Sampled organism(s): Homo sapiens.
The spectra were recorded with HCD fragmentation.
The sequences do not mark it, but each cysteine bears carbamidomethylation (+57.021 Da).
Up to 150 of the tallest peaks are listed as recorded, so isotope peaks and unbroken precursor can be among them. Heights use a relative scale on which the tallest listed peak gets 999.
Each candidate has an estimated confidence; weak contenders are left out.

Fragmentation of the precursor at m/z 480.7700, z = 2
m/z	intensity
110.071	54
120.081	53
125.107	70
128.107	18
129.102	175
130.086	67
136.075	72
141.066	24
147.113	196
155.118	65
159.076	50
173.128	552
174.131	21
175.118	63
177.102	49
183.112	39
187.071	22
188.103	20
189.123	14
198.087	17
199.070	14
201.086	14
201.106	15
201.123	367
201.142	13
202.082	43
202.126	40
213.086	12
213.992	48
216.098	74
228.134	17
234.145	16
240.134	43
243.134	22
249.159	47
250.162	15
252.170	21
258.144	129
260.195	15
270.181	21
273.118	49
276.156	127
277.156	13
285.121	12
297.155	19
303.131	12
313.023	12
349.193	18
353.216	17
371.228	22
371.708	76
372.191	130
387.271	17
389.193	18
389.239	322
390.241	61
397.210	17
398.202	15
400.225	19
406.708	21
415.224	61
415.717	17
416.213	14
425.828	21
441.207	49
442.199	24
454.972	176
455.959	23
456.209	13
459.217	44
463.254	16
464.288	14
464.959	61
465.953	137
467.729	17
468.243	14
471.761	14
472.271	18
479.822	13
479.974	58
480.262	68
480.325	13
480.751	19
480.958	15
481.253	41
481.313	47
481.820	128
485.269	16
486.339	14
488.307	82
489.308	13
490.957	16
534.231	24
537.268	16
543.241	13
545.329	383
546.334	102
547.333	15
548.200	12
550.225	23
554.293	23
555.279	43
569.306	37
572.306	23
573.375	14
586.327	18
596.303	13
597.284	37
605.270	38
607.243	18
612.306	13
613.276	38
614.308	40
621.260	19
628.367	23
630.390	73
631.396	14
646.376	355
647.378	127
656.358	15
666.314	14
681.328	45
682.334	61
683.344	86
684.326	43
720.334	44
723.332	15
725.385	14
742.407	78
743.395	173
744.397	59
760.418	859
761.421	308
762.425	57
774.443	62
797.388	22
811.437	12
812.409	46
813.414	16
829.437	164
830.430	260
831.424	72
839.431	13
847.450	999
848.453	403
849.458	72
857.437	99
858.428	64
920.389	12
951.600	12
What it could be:
1. LSNTGVLEK | 0.99
Formula: C41H73N11O15; Monoisotopic mass: 959.5288 Da; Backbone bonds with an ion: 8 of 8; Protein match: Uncharacterized protein C1orf87 (C1orf87, Q8N0U7); Location: 490-498; Species: Homo sapiens; Observed mass: 959.525 Da; Order not fixed by the main ion series: none
Ion assignments:
* 129.102 = y1-H2O
* 130.086 = y1-NH3
* 141.066 = TG-H2O internal
* 147.113 = y1
* 159.076 = TG internal
* 173.128 = a2
* 174.131 = a2 M+1
* 183.112 = b2-H2O
* 188.103 = NT-CO internal
* 198.087 = NT-H2O internal
* 201.123 = b2
* 202.082 = SN internal
* 202.126 = b2 M+1
* 216.098 = NT internal
* 243.134 = LE internal
* 258.144 = y2-H2O
* 270.181 = GVL internal
* 273.118 = NTG internal
* 276.156 = y2
* 285.121 = SNT-H2O internal
* 297.155 = b3-H2O
* 303.131 = SNT internal
* 371.228 = y3-H2O
* 371.708 = y7-H2O++
* 389.239 = y3
* 390.241 = y3 M+1
* 398.202 = b4-H2O
* 415.224 = y8-H2O++
* 415.717 = y8-NH3++
* 416.213 = b4
* 456.209 = b5-NH3
* 471.761 = precursor-H2O++
* 488.307 = y4
* 489.308 = y4 M+1
* 545.329 = y5
* 546.334 = y5 M+1
* 547.333 = y5 M+2
* 554.293 = b6-H2O
* 555.279 = b6-NH3
* 572.306 = b6
* 628.367 = y6-H2O
* 646.376 = y6
* 647.378 = y6 M+1
* 742.407 = y7-H2O
* 743.395 = y7-NH3
* 744.397 = y7-NH3 M+1
* 760.418 = y7
* 761.421 = y7 M+1
* 762.425 = y7 M+2
* 829.437 = y8-H2O
* 830.430 = y8-NH3
* 847.450 = y8
* 848.453 = y8 M+1
* 849.458 = y8 M+2